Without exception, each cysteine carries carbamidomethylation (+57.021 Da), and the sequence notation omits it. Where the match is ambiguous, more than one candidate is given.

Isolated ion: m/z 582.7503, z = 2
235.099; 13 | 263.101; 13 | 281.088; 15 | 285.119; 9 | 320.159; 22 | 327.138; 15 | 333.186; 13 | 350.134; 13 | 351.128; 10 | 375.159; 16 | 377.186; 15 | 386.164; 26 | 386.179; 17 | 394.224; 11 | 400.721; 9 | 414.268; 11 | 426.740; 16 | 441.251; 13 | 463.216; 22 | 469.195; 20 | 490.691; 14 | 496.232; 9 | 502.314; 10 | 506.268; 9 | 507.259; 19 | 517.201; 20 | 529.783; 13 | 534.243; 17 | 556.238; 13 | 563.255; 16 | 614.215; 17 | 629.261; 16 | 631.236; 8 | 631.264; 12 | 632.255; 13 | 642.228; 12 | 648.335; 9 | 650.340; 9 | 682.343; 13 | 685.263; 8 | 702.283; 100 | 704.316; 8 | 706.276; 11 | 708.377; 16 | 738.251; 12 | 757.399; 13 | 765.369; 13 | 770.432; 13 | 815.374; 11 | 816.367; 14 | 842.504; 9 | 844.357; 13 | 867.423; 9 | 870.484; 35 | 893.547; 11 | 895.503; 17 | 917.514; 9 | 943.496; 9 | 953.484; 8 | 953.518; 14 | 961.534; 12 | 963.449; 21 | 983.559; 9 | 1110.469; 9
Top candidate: SDFLANMTHE
Confidence: near certain
Close rivals: none close
Formula: C49H73N13O18S
Calculated monoisotopic mass: 1163.4917 Da
Mass error: -4.9 ppm
Intensity explained: 27%
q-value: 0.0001
From protein: histidine kinase (CCNA_02587, A0A0H3CAX2)
Protein positions: 235-244
Measured neutral mass: 1163.486 Da
Cleavage: one end was not made by the enzyme
Annotated peaks: y2 = 285.119; b3 = 350.134; y3 = 386.164; b4 = 463.216; y4 = 517.201; b5 = 534.243; y5-NH3 = 614.215; y5 = 631.236; b6-NH3 = 631.264; y6-NH3 = 685.263; y6 = 702.283; y7 = 815.374

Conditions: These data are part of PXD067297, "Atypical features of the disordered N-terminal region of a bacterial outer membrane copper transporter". The sample under study is from Caulobacter vibrioides NA1000. Experimental condition: strain: NA1000; medium: PYE. The sample was digested using trypsin. The mass spectrometer was timsTOF Pro.